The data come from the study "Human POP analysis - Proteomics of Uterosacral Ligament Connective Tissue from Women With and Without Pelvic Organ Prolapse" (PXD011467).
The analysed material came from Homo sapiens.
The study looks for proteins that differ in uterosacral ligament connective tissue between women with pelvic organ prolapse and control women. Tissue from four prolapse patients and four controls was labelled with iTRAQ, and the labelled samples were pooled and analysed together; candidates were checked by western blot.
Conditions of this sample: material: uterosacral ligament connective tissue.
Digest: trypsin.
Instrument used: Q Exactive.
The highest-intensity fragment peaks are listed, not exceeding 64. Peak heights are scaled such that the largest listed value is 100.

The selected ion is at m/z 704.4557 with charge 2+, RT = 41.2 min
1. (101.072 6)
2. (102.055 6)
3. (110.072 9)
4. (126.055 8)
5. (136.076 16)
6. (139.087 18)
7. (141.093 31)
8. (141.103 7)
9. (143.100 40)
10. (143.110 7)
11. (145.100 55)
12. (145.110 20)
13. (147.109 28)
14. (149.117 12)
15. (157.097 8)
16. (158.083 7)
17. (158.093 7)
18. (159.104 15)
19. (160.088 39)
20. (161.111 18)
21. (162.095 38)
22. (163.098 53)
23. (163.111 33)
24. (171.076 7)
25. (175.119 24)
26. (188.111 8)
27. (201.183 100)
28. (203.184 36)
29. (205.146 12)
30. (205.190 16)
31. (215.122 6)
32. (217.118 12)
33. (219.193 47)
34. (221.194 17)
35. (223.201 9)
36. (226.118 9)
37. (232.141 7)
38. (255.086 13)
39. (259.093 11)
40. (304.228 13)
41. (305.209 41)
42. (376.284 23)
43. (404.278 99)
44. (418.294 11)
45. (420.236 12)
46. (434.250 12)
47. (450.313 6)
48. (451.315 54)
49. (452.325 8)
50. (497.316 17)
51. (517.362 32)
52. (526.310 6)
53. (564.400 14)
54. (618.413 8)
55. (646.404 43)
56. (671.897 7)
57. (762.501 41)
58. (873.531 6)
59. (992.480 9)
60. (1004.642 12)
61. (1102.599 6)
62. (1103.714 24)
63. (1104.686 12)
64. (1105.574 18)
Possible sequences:
1. (itraq8)-VLEPTLK(itraq8) (95%)
Chemical formula: C51[13C]14H114N14[15N]2O17
Theoretical neutral mass: 1406.8958 Da
Error: +0.7 ppm
Backbone bonds with an ion: 5 of 6
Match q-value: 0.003
Protein: Vitamin D-binding protein (GC, P02774)
Measured neutral mass: 1406.897 Da
Residues whose order the peaks leave open: P4-T5
Fragment assignments: 451.315 y1, 564.400 y2, 762.501 y4, 404.278 b1, 517.362 b2, 646.404 b3, 873.531 y5-H2O, 376.284 a1, 618.413 a3, 102.055 imm E, 305.209 intact tag